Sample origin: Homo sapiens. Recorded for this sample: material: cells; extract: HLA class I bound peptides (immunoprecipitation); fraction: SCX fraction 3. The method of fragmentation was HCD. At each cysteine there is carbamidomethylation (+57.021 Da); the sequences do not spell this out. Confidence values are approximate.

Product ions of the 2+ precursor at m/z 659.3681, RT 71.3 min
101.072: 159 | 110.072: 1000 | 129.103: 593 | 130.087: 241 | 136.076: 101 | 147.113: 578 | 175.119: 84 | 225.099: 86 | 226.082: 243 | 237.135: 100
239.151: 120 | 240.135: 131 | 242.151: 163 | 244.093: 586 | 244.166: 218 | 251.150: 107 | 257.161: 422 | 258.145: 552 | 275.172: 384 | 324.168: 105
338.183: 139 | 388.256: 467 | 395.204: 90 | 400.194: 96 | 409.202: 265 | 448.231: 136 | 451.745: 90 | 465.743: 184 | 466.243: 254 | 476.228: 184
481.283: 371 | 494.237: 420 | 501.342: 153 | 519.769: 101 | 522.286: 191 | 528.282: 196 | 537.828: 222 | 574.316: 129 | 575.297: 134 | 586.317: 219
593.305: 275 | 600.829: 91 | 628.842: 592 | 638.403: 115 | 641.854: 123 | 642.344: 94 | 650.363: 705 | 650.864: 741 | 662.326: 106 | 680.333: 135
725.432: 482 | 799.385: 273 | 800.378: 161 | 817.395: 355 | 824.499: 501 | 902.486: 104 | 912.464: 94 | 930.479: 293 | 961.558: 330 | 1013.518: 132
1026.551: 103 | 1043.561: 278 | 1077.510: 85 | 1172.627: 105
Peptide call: ENLHVSHILQK
Confidence in the match: near certain, 99%
Calculated mass: 1316.7201 Da
Share of listed intensity explained: 82%
Organism: Homo sapiens
Assignments: 110.072 (Imm-H), 650.864 (precursor-H2O 2+ isotope), 650.363 (precursor-H2O 2+), 129.103 (y1-H2O), 244.093 (b2), 147.113 (y1), 258.145 (y2-NH3), 824.499 (y7), 725.432 (y6), 388.256 (y3), 257.161 (y2-H2O), 494.237 (b4), 275.172 (y2), 481.283 (y8 2+), 817.395 (b7), 961.558 (y8), 930.479 (b8), 1043.561 (b9), 593.305 (b5), 799.385 (b7-H2O), 409.202 (b7 2+), 466.243 (a4), 226.082 (b2-H2O), 130.087 (y1-NH3), 537.828 (y9 2+), 586.317 (b10 2+), 522.286 (b9 2+), 476.228 (b4-H2O), 465.743 (b8 2+), 242.151 (int. LQ), 101.072 (Imm-Q), 501.342 (y4), 338.183 (int. SHI), 680.333 (b6), 575.297 (b5-H2O), 638.403 (y5), 251.150 (int. LH), 662.326 (b6-H2O), 324.168 (int. HVS), 902.486 (a8), 237.135 (int. HV), 400.194 (b7-H2O 2+), 912.464 (b8-H2O), 225.099 (int. SH)